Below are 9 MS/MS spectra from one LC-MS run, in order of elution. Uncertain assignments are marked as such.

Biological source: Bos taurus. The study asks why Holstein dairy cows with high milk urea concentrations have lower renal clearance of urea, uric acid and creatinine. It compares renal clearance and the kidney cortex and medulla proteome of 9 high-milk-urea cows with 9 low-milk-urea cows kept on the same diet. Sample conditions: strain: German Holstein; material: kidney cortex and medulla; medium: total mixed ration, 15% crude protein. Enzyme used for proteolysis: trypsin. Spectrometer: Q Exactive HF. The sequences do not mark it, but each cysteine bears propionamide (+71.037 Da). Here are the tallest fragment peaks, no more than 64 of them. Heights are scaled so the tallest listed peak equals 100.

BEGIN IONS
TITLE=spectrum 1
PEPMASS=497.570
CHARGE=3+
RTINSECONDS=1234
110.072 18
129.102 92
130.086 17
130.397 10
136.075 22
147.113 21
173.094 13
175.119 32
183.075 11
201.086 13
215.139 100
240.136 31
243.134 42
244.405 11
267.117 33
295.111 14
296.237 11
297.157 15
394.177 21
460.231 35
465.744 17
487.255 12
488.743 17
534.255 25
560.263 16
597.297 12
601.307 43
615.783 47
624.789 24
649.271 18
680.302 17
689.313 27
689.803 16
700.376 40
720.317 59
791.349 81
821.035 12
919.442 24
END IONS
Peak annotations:
- internal EA-CO, 173.09
- y1, 175.12
- internal EA-H2O, 183.08
- internal EA, 201.09
- a2, 215.14
- b2, 243.13
- y8^2+, 460.23
- y4, 534.26
- y10^2+, 560.26
- y11-H2O^2+, 615.78
- y11^2+, 624.79
- y5, 649.27
- y12-H2O^2+, 680.30
- y12^2+, 689.31
- y6, 720.32
- y7, 791.35
- y8, 919.44
Best match: LEEAEKAADE(+14.02)SER - low / LEEAEKAADESE(+14.02)R - low
The doubt is over which residue is modified.
Neutral mass: 1489.688 Da

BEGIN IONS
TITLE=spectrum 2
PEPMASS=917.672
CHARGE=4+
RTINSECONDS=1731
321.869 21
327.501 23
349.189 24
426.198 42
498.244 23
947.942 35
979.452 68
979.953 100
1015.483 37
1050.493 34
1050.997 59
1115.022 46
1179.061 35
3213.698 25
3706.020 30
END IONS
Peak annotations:
- y3, 349.19
- b5, 426.20
- y19^2+, 979.95
- y20^2+, 1015.48
- y21^2+, 1051.00
- y23^2+, 1115.02
- y25^2+, 1179.06
Best match: SSGPPPPSGSSGNEAGAGAAAPASQ(+0.98)HPM(+15.99)TGTGAVQTEAMK picked at isotope +2 - very low / SSGPPPPSGSSGNEAGAGAAAPASQHPM(+15.99)TGTGAVQ(+0.98)TEAMK picked at isotope +2 - very low
Neutral mass: 3666.659 Da (M+2 peak)

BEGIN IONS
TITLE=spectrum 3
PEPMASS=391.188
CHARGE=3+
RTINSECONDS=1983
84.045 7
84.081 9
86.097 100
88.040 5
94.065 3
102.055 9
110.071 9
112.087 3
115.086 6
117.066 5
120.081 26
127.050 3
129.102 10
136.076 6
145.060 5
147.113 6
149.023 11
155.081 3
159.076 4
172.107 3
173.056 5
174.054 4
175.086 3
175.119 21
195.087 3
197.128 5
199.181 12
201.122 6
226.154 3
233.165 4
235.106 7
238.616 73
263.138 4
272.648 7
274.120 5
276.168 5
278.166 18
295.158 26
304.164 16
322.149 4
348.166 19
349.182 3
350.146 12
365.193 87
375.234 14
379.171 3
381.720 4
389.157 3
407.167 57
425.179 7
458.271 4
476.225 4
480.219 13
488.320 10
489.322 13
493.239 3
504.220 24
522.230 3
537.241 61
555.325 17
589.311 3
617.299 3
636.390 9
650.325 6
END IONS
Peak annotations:
- immonium E-H2O, 84.05
- immonium L/I, 86.10
- immonium D, 88.04
- a1, 102.06
- immonium H, 110.07
- immonium R-NH3, 112.09
- internal GD-CO, 145.06
- internal GP, 155.08
- internal GD, 173.06
- y1, 175.12
- internal HG, 195.09
- y2-NH3, 348.17
- b3-H2O, 350.15
- y2, 365.19
- b4-H2O, 407.17
- b4, 425.18
- y3, 480.22
- b5-H2O, 504.22
- b5, 522.23
- y4, 537.24
- b6-H2O, 617.30
- y5, 650.33
Best match: ETHGPLGDW(+3.99)R - fairly high
Modified residues: oxidation to kynurenine on W9 | Backbone bonds with an ion: 6 of 9 | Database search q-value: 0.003 | Species: Bos taurus | Neutral mass: 1170.542 Da

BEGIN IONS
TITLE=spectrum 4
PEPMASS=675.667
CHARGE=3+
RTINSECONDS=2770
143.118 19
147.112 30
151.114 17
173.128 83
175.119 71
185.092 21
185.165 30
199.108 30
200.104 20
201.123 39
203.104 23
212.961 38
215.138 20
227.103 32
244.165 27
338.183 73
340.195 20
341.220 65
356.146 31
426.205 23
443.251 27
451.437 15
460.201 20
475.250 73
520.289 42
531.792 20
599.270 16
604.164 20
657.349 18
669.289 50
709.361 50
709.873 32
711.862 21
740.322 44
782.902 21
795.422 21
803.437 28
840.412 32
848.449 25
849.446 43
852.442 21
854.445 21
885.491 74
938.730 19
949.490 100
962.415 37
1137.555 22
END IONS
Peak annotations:
- y1, 175.12
- internal PEE, 356.15
- y8-CH4SO^2+, 443.25
- b4, 460.20
- y8^2+, 475.25
- y4, 520.29
- y9^2+, 531.79
- y12^2+, 709.36
- y13^2+, 782.90
- y6, 795.42
- y14^2+, 840.41
- y7, 852.44
- y8-CH4SO, 885.49
- y8, 949.49
- b8, 962.42
Best match: DTKDFPEELPGM(+15.99)KPFTR picked at isotope +1 - high
Modified residues: oxidation on M12 | Backbone bonds with an ion: 9 of 16 | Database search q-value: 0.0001 | Species: Bos taurus | Neutral mass: 2023.979 Da (M+1 peak)

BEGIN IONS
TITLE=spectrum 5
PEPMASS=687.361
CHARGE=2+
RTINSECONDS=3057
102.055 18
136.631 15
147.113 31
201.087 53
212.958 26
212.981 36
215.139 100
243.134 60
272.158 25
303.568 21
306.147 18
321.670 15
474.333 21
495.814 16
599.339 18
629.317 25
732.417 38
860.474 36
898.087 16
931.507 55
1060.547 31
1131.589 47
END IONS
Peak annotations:
- a1, 102.06
- y1, 147.11
- internal AE, 201.09
- a2, 215.14
- b2, 243.13
- y4, 474.33
- y6, 732.42
- y7, 860.47
- y8, 931.51
- y9, 1060.55
- y10, 1131.59
Best match: ELAEAQE(+14.02)DTILK - medium / ELAEAQED(+14.02)TILK - very low
The doubt is over which residue is modified.
Neutral mass: 1372.707 Da

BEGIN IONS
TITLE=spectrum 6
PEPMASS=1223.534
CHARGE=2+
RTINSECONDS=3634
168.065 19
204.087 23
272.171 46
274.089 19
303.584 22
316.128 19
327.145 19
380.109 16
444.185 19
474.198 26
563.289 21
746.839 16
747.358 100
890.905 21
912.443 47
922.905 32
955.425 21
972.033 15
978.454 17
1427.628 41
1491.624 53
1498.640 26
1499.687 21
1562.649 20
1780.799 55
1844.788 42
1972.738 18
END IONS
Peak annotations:
- y2, 272.17
- internal WE, 316.13
- b3-H2O, 327.15
- internal WEQ, 444.19
- b4, 474.20
- y4, 563.29
- y16-CH4SO^2+, 890.91
- y6, 912.44
- y16^2+, 922.91
- b10, 955.43
- y11-CH4SO, 1427.63
- y11, 1491.62
- y12, 1562.65
- y16-CH4SO, 1780.80
- y16, 1844.79
Best match: GTWEQPGGAAPM(+15.99)GYDFW(+15.99)YQPR - low
Neutral mass: 2445.053 Da

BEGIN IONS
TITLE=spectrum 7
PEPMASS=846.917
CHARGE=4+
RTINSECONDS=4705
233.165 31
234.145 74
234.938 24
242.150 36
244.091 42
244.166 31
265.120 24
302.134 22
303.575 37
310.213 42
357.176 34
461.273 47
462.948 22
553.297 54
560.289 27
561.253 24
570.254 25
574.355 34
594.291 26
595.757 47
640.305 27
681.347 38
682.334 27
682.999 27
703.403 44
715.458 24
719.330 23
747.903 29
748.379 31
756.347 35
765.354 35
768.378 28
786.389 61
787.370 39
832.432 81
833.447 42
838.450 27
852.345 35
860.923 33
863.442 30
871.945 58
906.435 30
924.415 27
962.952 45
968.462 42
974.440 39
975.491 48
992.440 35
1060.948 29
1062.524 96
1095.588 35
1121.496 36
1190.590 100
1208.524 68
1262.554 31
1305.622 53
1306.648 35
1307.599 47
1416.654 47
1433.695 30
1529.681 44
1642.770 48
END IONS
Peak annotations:
- y2, 234.15
- internal LQ, 242.15
- internal QD, 244.09
- internal ASE(+14.02), 302.13
- internal IPV, 310.21
- internal LQD, 357.18
- y4, 461.27
- internal PVLQD, 553.30
- b11-H2O^2+, 561.25
- b11^2+, 570.25
- y5, 574.36
- y6, 703.40
- b15-H2O^2+, 756.35
- b15^2+, 765.35
- y7, 832.43
- y16-NH3^2+, 863.44
- y16^2+, 871.95
- b9, 924.42
- y8, 975.49
- y9, 1062.52
- b11-H2O, 1121.50
- y11, 1190.59
- b12-H2O, 1208.52
- y12, 1305.62
- b13-H2O, 1307.60
- y13-NH3, 1416.65
- y13, 1433.70
- b15, 1529.68
- b16, 1642.77
Best match: TVIGDHGDEQSSVFGIPVLQDGASE(+14.02)EEINLSK - very low / TVIGDHGDEQSSVFGIPVLQDGASEE(+14.02)EINLSK - very low
The doubt is over which residue is modified.
Neutral mass: 3383.639 Da

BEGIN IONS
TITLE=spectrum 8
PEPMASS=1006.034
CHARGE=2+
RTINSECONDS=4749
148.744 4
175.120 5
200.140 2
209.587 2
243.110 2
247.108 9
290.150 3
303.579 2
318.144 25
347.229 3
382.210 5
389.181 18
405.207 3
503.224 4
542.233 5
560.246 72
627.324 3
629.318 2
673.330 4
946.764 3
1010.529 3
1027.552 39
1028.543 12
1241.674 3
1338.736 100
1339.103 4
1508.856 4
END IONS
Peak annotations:
- y1, 175.12
- internal ANG, 243.11
- b2, 247.11
- a3, 290.15
- b3, 318.14
- internal NGIP, 382.21
- b4, 389.18
- y3, 405.21
- b5, 503.22
- b6-H2O, 542.23
- b6, 560.25
- b7, 673.33
- y9-NH3, 1010.53
- y9, 1027.55
- y11, 1241.67
- y12, 1338.74
- y14, 1508.86
Best match: (+27.99)-FAAANGIPTIPGQQLVTER - fairly high
Modified residues: formylation on the N-terminus | Backbone bonds with an ion: 10 of 18 | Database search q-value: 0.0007 | Species: Bos taurus | Neutral mass: 2010.053 Da

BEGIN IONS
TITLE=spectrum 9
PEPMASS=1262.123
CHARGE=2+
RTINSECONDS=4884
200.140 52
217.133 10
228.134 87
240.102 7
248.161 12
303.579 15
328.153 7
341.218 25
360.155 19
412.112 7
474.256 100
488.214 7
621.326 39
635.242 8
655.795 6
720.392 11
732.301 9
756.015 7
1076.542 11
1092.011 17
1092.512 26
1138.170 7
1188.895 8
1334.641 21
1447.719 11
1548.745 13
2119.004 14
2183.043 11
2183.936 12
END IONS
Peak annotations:
- a2, 200.14
- b2, 228.13
- y2, 248.16
- internal PET, 328.15
- b3, 341.22
- internal PFD, 360.16
- y4, 474.26
- internal PFDQ, 488.21
- y5, 621.33
- y6, 720.39
- y18^2+, 1092.01
- y18^2+ M+1, 1092.51
- y11, 1334.64
- y12, 1447.72
- y18, 2183.04
Best match: NIIPFDQM(+15.99)TIE(+14.02)DLNEVFPETK - very low / NIIPFDQM(+15.99)TIEDLNE(+14.02)VFPETK - very low
The doubt is over which residue is modified.
Neutral mass: 2522.231 Da